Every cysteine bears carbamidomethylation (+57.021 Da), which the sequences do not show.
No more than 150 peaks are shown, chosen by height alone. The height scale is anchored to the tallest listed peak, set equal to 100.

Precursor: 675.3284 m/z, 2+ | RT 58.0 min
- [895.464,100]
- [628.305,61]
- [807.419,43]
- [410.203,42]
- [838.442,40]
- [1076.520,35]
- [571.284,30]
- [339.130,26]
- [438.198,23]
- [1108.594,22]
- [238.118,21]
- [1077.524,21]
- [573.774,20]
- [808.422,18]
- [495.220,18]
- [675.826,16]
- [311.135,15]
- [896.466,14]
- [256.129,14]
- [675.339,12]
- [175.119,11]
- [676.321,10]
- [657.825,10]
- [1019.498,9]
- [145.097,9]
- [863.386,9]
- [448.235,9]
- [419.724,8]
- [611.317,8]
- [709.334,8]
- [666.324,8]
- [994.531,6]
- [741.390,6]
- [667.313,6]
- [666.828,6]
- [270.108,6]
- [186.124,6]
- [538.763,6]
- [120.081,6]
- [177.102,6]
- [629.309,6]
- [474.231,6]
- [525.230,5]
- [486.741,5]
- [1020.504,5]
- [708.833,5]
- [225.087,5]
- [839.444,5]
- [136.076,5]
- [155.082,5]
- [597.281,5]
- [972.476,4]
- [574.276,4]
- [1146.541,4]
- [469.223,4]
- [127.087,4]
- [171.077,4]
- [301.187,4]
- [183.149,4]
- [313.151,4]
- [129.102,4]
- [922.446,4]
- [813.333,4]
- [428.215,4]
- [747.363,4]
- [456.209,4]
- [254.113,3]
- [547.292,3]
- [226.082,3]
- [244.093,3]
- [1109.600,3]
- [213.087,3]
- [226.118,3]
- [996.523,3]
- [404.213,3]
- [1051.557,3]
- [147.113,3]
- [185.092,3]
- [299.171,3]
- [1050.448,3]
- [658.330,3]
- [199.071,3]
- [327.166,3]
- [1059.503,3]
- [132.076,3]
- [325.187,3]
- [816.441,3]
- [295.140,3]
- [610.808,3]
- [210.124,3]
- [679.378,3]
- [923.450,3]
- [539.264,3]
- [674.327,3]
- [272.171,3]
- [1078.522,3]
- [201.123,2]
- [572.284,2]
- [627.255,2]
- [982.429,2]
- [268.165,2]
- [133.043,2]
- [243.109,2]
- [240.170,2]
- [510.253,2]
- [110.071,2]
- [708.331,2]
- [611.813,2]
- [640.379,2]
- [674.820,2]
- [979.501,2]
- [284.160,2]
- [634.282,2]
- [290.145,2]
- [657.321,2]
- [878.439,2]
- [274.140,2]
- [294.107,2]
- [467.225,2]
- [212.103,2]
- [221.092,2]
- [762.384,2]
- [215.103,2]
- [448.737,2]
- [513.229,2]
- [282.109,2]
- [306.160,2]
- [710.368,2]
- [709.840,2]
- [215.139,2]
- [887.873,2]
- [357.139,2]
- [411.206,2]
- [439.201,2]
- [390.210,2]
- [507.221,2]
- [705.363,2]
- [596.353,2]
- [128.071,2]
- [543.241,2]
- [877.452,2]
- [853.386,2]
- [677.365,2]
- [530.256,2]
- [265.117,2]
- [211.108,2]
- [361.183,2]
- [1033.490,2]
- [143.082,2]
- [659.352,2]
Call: no peptide assigned
Precursor neutral mass: 1348.642 Da

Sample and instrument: Sampled organism(s): Homo sapiens. Sample details: material: intervertebral disc; extract: 4M guanidine hydrochloride extract, tryptic peptides; fraction: high pH reversed-phase fraction 2. Proteins were subjected to digestion with trypsin. For these measurements the instrument was Orbitrap Fusion Lumos and fragmentation was done by HCD.